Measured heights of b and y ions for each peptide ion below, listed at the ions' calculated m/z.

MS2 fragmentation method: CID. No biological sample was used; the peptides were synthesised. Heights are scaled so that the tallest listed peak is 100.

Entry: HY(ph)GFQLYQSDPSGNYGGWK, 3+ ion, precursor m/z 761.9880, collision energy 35
333.192	3	y2+
357.126	4	b5++
381.096	3	b2+
390.214	3	y3+
391.185	3	y7++
413.668	5	b6++
434.701	2	y8++
438.117	2	b3+
447.235	10	y4+
483.227	77	y9++
495.199	24	b7++
540.741	9	y10++
559.229	26	b8++
584.257	7	y11++
585.186	14	b4+
602.745	25	b9++
610.298	7	y5+
648.286	100	y12++
660.258	77	b10++
708.785	19	b11++
713.244	31	b5+
724.341	11	y6+
729.818	29	y13++
752.301	25	b12++
780.811	1	b13++
781.363	15	y7+
786.360	7	y14++
826.328	50	b6+
837.833	7	b14++
850.389	5	y15++
868.395	21	y8+
919.365	20	b15++
923.923	10	y16++
947.875	9	b16++
952.434	3	y17++
965.448	94	y9+
976.386	22	b17++
989.392	31	b7+
1069.426	34	b18++
1073.949	2	y18++
1080.474	18	y10+
1117.450	9	b8+
1167.506	19	y11+
1204.482	3	b9+
1295.565	9	y12+
1319.509	27	b10+

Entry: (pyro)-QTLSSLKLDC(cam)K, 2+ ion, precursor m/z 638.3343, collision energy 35
307.143	52	y2+
326.171	5	b3+
388.720	1	y6++
413.203	8	b4+
422.170	8	y3+
432.236	3	y7++
475.752	7	y8++
500.235	2	b5+
532.294	3	y9++
535.254	16	y4+
582.818	2	y10++
613.319	3	b6+
663.349	15	y5+
776.433	11	y6+
854.498	9	b8+
863.466	9	y7+
950.498	6	y8+
969.525	100	b9+
1129.556	3	b10+

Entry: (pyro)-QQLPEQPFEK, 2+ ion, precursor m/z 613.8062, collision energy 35
240.098	13	b2+
276.155	3	y2+
353.182	34	b3+
423.224	1	y3+
437.719	69	y7++
450.235	2	b4+
494.261	16	y8++
520.277	42	y4+
558.290	1	y9++
579.277	14	b5+
648.335	13	y5+
707.336	18	b6+
777.378	4	y6+
874.430	100	y7+
951.457	2	b8+
1080.500	8	b9+

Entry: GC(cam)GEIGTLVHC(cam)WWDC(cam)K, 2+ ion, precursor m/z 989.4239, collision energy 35
307.143	30	y2+
404.123	9	b4+
422.170	10	y3+
517.208	4	b5+
574.229	5	b6+
592.763	2	b11++
595.747	2	y8++
608.250	19	y4+
652.289	6	y9++
675.277	4	b7+
702.813	9	y10++
731.324	11	y11++
778.842	6	b13++
787.866	14	y12++
788.361	23	b8+
794.329	24	y5+
836.356	4	b14++
852.387	11	y13++
880.898	26	y14++
887.429	15	b9+
916.371	14	b15++
954.360	47	y6+
1024.488	33	b10+
1091.419	100	y7+
1184.519	16	b11+
1190.487	45	y8+
1303.571	21	y9+
1370.598	29	b12+
1404.619	14	y10+
1461.640	65	y11+
1556.677	23	b13+
1574.724	9	y12+
1671.704	59	b14+
1703.767	2	y13+
1760.788	2	y14+
1831.735	2	b15+

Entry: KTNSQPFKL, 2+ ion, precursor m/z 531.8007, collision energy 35
216.116	2	b4++
230.150	2	b2+
260.197	22	y2+
316.692	1	y5++
328.672	3	b6++
344.193	3	b3+
402.206	2	b7++
407.265	4	y3+
417.229	2	y7++
431.225	6	b4+
466.253	16	b8++
504.318	46	y4+
559.283	30	b5+
632.377	2	y5+
656.336	5	b6+
719.409	6	y6+
803.405	100	b7+
833.452	16	y7+
931.500	11	b8+
934.499	44	y8+

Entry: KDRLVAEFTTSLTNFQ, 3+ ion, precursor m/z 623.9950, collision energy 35
294.145	4	y2+
406.735	2	b7++
408.188	1	y3+
480.269	3	b8++
509.235	2	y4+
530.793	3	b9++
581.317	5	b10++
612.383	12	b5+
681.375	14	b12++
731.899	11	b13++
788.920	32	b14++
862.454	100	b15++

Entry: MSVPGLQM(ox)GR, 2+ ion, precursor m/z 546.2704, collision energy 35
219.080	1	b2+
318.148	5	b3+
379.176	2	y3+
387.700	100	y7++
415.201	4	b4+
437.234	17	y8++
472.222	1	b5+
480.750	1	y9++
507.234	4	y4+
585.307	1	b6+
620.318	1	y5+
677.340	3	y6+
774.393	52	y7+
873.461	1	y8+

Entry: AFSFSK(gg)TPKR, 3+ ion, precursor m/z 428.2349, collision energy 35
219.113	8	b2+
306.145	2	b3+
372.230	1	y5++
400.267	2	y3+
415.746	15	y6++
489.280	12	y7++
501.314	3	y4+
532.796	100	y8++
606.330	2	y9++

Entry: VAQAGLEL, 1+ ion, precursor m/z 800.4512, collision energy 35
299.171	5	b3+
370.208	7	b4+
427.230	6	b5+
431.250	1	y4+
502.287	14	y5+
540.314	56	b6+
630.346	21	y6+
669.357	100	b7+
701.383	2	y7+

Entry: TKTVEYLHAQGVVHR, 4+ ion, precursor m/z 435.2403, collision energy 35
156.593	3	y2++
175.119	3	y1+
206.127	5	y3++
230.150	13	b2+
284.172	1	y5++
301.835	7	y8+++
312.178	15	y2+
331.198	2	b3+
339.530	3	y9+++
383.720	22	y7++
391.208	2	b10+++
393.884	16	y10+++
410.216	8	b11+++
411.246	30	y3+
418.232	2	b7++
443.238	1	b12+++
452.249	20	y8++
469.921	13	y12+++
486.761	1	b8++
503.604	35	y13+++
508.791	10	y9++
510.315	2	y4+
522.280	3	b9++
546.302	5	y14+++
559.309	3	b5+
567.336	4	y5+
586.309	2	b10++
590.323	15	y10++
614.820	21	b11++
654.844	100	y11++
664.354	17	b12++
695.395	2	y6+
704.378	4	y12++
713.888	1	b13++
722.372	2	b6+
766.432	2	y7+
835.456	1	b7+

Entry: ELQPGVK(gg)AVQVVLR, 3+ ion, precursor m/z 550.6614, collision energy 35
243.134	2	b2+
288.203	2	y2+
307.703	2	y5++
357.237	3	y6++
371.193	3	b3+
387.271	8	y3+
392.756	2	y7++
486.340	10	y4+
513.825	15	y8++
518.793	1	b9++
591.870	1	y10++
614.398	16	y5+
624.335	3	b6+
632.356	1	b11++
640.396	100	y11++
704.425	4	y12++
713.467	2	y6+
784.504	2	y7+

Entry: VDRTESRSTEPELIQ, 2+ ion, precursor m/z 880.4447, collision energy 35
371.204	2	b3+
422.717	1	b7++
581.278	12	b10++
599.340	12	y5+
601.294	15	b5+
629.805	3	b11++
688.326	1	b6+
694.326	33	b12++
728.383	3	y6+
750.868	25	b13++
773.397	100	y13++
807.410	34	b14++
830.910	1	y14++
844.427	5	b7+
1072.563	1	y9+
1159.595	20	y10+
1161.549	11	b10+
1288.638	1	y11+
1389.686	5	y12+

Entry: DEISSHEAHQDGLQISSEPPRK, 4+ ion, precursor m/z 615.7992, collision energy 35
245.077	12	b2+
249.163	7	y4++
357.201	3	y6++
358.161	4	b3+
399.667	1	b7++
400.267	7	y3+
445.193	2	b4+
457.259	3	y8++
485.591	1	y13+++
497.319	36	y4+
503.715	6	b9++
516.562	4	b14+++
521.288	3	y9++
531.278	6	y14+++
532.225	2	b5+
554.257	3	b15+++
554.957	46	y15+++
567.744	6	b10++
577.830	7	y10++
583.268	13	b16+++
597.971	16	y16+++
606.341	28	y11++
625.258	3	b11++
626.362	4	y5+
643.657	14	y17+++
653.768	6	b12++
655.292	2	b18+++
663.854	8	y12++
669.284	2	b6+
672.668	17	y18+++
687.643	2	b19+++
701.679	100	y19+++
710.310	18	b13++
713.394	16	y6+
719.994	9	b20+++
727.884	15	y13++
739.373	63	y20+++
772.028	2	b21+++
774.340	53	b14++
782.388	1	y21+++
796.413	3	y14++
798.326	6	b7+
800.426	18	y7+
830.882	20	b15++
831.932	7	y15++
869.364	2	b8+
874.398	7	b16++
896.453	2	y16++
913.510	4	y8+
917.914	3	b17++
964.982	1	y17++
982.435	6	b18++
1006.422	2	b9+

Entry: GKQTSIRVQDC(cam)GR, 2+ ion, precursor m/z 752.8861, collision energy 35
314.182	1	b3+
392.171	69	y3+
507.198	3	y4+
596.299	2	y10++
615.346	1	b6+
635.257	3	y5+
660.328	3	y11++
724.375	2	y12++
734.325	9	y6+
771.447	2	b7+
870.516	1	b8+
998.574	5	b9+
1003.510	1	y8+
1113.601	100	b10+
1330.653	3	b12+